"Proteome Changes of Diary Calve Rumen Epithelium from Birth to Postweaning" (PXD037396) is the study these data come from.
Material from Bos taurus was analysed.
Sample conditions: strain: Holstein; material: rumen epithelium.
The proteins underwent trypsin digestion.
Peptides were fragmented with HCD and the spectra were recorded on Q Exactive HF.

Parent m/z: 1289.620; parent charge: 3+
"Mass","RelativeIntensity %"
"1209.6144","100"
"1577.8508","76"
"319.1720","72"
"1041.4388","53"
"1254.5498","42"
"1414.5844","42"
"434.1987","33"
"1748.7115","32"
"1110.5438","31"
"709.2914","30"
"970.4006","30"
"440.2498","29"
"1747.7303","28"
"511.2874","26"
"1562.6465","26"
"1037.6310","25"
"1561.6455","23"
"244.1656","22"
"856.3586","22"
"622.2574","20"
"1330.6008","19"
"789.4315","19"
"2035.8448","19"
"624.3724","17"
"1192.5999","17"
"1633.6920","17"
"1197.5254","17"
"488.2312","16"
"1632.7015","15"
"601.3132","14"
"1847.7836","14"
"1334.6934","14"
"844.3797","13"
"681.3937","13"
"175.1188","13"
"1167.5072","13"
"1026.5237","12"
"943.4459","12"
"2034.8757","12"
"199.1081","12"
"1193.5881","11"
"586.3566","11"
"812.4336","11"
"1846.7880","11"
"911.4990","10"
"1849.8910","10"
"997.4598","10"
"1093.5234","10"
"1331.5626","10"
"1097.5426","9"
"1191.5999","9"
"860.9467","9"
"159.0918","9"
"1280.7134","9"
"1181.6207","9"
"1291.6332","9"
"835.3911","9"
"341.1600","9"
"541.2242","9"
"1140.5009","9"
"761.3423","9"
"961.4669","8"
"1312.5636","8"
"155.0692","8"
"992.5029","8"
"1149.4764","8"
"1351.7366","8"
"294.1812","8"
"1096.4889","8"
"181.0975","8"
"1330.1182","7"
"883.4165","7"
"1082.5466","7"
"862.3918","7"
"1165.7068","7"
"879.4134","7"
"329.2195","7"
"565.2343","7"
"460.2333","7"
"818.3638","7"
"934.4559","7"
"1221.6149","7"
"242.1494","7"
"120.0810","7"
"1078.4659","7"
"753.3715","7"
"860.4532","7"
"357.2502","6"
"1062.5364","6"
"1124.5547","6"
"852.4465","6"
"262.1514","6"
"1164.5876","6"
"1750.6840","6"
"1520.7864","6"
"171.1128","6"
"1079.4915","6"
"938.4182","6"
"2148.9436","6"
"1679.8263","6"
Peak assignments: 175.1188 y1 | 262.1514 y2 | 319.1720 y3 | 434.1987 y4 | 565.2343 y5 | 622.2574 y6 | 709.2914 y7 | 856.3586 y8 | 970.4006 y9 | 1041.4388 y10 | 1140.5009 y11 | 1197.5254 y12 | 1254.5498 y13 | 1414.5844 y14 | 1561.6455 y15 | 1632.7015 y16 | 1747.7303 y17 | 1846.7880 y18 | 883.4165 b7 | 997.4598 b8 | 1110.5438 b9 | 1209.6144 b10 | 1520.7864 b13 | 860.4532 b15 2+ | 1093.5234 b9-NH3 | 1191.5999 b10-H2O | 1192.5999 b10-NH3 | 1082.5466 a9 | 1181.6207 a10 | 171.1128 internal-LG | 181.0975 internal-PT-H2O | 199.1081 internal-PT | 242.1494 internal-LQ | 440.2498 internal-PTLQ | 511.2874 internal-PTLQA | 624.3724 internal-PTLQAL | 120.0810 imm F | 1562.6465 y15 iso1 | 1633.6920 y16 iso1 | 1847.7836 y18 iso1
Peptide call: FKVEESYNLVPTLQALGMVDAFC(cam)GGVANFSGMN(deam)GSR
P(correct): 0.99
PTMs: carbamidomethylation on C23 and deamidation on N33
Molecular formula: C169H260N44O54S3
Theoretical neutral mass: 3865.8114 Da
Source protein: Serpin domain-containing protein (LOC519132, A0AAA9SCI0)
Position in protein: 286-321
Observed mass: 3865.838 Da
Stretches of unproven order: F1-Y7, P11-L13, Q14-A15, L16-M18